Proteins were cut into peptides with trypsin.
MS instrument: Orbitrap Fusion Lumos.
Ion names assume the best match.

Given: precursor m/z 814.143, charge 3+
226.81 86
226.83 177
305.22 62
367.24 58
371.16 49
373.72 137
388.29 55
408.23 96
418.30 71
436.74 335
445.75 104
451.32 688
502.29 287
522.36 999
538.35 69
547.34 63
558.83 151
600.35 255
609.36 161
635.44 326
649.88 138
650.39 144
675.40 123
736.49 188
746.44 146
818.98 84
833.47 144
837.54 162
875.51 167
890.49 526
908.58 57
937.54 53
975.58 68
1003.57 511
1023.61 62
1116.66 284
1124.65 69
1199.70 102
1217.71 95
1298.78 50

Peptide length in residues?
It has 18 residues.

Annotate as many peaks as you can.
451.32 [y1 +K[+304.2071]]; 522.36 [y2 +A]; 635.44 [y3 +L]; 736.49 [y4 +T]; 837.54 [y5 +T]; 908.58 [y6 +A]; 1023.61 [y7 +D]; 1124.65 [y8 +T]; 418.30 [b1 +[+304.2071]-L]; 547.34 [b2 +E]; 675.40 [b3 +Q]; 746.44 [b4 +A]; 833.47 [b5 +S]; 890.49 [b6 +G]; 1003.57 [b7 +L]; 1116.66 [b8 +I]; 1217.71 [b9 +T]; 1199.70 [b9-H2O]; 975.58 [a7]; 305.22 [tag ion]

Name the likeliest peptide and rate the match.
{"[+304.2071]-LEQASGLITVTDATTLAK[+304.2071]": "secure"}

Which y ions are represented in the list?
y1, y2, y3, y4, y5, y6, y7 and y8.

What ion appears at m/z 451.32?
m/z 451.32 is labelled y1, which refers to the last residue (K), charge 1+.

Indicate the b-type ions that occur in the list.
b1, b2, b3, b4, b5, b6, b7, b8 and b9.